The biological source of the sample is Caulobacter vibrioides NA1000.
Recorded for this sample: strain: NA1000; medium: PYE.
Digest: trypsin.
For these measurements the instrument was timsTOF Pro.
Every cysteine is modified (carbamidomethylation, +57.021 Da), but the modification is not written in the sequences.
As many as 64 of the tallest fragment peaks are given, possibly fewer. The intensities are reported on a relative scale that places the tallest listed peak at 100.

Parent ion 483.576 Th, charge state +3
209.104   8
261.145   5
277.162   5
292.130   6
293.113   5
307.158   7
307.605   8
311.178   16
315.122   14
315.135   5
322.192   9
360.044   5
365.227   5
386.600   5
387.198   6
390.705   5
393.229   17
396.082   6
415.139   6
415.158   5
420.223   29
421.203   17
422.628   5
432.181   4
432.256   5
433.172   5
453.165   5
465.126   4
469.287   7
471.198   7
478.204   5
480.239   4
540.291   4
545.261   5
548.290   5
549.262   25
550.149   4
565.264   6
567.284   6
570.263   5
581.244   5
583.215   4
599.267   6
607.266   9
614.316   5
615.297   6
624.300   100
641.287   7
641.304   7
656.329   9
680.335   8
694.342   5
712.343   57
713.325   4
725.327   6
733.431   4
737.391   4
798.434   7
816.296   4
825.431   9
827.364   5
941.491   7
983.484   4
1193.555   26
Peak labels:
y_4	567.284
y_5	624.300
y_6	737.391
y_10	1193.555
b_4	393.229
b_5	540.291
b_7	712.343
b_8	825.431
y_3-H2O	420.223
y_3-NH3	421.203
y_4-H2O	549.262
y_5-NH3	607.266
y_12-H2O^2	680.335
b_7-H2O	694.342
internal AH	209.104
internal QY	292.130
internal AHFD	471.198
Suggested sequence: AIAHFDGIGEQYK
ID confidence: 99%
Other possibilities: none in contention
Modified residues: none
Calculated monoisotopic mass: 1447.7096 Da
Matched intensity: 55%
Backbone bonds with an ion: 6 of 12
Protein match: Threonine--tRNA ligase (thrS, B8GZS7)
Organism: Caulobacter vibrioides
Termini: one end was not made by the enzyme
Stretches of unproven order: A1-A3, D6-G7, E10-K13